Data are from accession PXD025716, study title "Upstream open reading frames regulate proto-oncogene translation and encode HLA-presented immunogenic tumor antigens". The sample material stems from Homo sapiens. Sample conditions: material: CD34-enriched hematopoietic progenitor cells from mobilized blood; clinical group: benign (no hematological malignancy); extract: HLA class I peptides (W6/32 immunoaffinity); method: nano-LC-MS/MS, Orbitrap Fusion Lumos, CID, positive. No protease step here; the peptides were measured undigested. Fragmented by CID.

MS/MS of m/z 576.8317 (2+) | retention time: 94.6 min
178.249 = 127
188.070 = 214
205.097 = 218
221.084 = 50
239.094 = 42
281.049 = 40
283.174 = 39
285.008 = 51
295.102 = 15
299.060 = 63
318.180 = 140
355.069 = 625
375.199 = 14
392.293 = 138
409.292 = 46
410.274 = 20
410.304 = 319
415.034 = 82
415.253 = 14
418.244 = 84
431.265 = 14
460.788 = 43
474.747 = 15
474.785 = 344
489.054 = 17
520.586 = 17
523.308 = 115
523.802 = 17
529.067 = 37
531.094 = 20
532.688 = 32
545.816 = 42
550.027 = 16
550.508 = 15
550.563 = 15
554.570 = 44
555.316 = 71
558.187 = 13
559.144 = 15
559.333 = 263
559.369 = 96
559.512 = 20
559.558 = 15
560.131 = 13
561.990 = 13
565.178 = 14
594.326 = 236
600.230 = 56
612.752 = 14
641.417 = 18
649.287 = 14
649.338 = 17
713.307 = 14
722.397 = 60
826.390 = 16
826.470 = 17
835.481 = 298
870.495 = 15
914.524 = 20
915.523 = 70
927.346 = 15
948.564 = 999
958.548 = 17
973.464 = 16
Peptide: RVFGVYLLW, probability 0.99
Mass error: -0.3 ppm
Backbone bonds with an ion: 4 of 8
Protein match: Delta(14)-sterol reductase LBR (LBR, Q14739)
Residues: 257-265
Neutral mass: 1151.649 Da
Order not fixed by the main ion series: R1-V5
Assigned peaks: y1 (205.097), y2 (318.180), b7^2+ (418.244), y3 (431.265), b8^2+ (474.785), b5 (559.333), y4 (594.326), b6 (722.397), b7 (835.481), b8 (948.564)
Likely also present: YSEGYLLFY, 2+, precursor 577.77. Ions: y4 (555.316), b5 (600.230), b7 (826.390), b8 (973.464)